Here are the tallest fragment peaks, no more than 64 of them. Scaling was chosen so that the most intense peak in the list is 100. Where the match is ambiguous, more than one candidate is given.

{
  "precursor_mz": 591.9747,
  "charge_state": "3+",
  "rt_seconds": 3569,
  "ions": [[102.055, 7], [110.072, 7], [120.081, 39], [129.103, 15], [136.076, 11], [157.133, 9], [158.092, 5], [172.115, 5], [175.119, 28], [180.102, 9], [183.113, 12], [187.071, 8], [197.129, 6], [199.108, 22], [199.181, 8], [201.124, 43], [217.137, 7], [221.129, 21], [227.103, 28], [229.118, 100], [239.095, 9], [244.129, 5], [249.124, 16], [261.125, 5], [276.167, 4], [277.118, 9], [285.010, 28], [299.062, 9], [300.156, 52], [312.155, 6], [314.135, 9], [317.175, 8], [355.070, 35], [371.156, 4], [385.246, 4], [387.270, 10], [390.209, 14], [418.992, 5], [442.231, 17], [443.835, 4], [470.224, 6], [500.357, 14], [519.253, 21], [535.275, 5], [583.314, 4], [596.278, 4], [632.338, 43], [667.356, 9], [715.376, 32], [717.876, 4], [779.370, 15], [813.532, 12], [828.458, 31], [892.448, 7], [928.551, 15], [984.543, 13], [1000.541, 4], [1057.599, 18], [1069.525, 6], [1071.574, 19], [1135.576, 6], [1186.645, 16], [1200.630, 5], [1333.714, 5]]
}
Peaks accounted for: 102.055 immonium E; 158.092 y1-NH3; 175.119 y1; 201.124 a2; 229.118 b2; 244.129 int. SGV; 276.167 y2; 300.156 b3; 314.135 int. PES; 371.156 int. PESG; 390.209 y3; 470.224 int. PESGV; 519.253 y4; 632.338 y5; 715.376 y6-CH4SO; 779.370 y6; 828.458 y7-CH4SO; 984.543 y9-CH4SO; 1071.574 y10-CH4SO; 1135.576 y10; 1200.630 y11-CH4SO
Rank 1: IDALPESGVLM(ox)LENTR
Est. probability: 0.99
PTMs: oxidation on M11 | Formula: C75H128N20O27S | Precursor error: +2.5 ppm | Intensity explained: 48% | Bond coverage: 9 of 15 | Protein: Phosphoglycerate kinase (pgk, A0A0B7GTT2) | Measured neutral mass: 1772.902 Da | Stretches of unproven order: I1-D2, L4-E6, S7-L10

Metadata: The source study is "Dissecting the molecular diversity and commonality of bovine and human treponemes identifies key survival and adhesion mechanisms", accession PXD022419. Experimental condition: material: cell pellet. Proteins were subjected to digestion with trypsin. The instrument was Q Exactive.